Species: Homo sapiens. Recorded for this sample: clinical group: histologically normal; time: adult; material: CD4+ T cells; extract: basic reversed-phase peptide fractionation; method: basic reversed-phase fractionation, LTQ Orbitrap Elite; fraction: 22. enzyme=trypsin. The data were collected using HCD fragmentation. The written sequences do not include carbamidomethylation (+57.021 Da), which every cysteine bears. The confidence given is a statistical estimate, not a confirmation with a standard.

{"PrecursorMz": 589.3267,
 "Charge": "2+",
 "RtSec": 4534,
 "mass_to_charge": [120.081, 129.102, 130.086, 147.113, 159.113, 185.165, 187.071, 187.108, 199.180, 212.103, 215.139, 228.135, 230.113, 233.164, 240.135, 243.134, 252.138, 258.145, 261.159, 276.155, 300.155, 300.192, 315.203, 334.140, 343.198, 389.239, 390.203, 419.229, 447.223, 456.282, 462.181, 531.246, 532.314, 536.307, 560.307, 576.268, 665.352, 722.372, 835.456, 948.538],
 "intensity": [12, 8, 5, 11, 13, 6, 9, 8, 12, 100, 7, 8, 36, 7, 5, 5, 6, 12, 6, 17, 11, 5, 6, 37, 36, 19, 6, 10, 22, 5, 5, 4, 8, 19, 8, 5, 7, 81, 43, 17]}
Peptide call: (+43.01)-SVLIGEFLEK
How sure: very strong
PTMs: carbamylation on the N-terminus
Formula: C54H88N12O17
Calculated mass: 1176.6390 Da
Precursor error: -0.2 ppm
Intensity explained: 84%
Backbone bonds with an ion: 8 of 9
Protein's organism: Homo sapiens
Interpreted peaks: imm. F 120.081, y1-H2O 129.102, y1-NH3 130.086, y1 147.113, int GE 187.071, b2-H2O 212.103, int LE-CO 215.139, b2 230.113, int FL-CO 233.164, int LE 243.134, y2-H2O 258.145, int FL 261.159, y2 276.155, int IGE 300.155, a3 315.203, int GEF 334.140, b3 343.198, y3 389.239, int EFL 390.203, int IGEF 447.223, b4 456.282, y4 536.307, y5 665.352, y6 722.372, y7 835.456, y8 948.538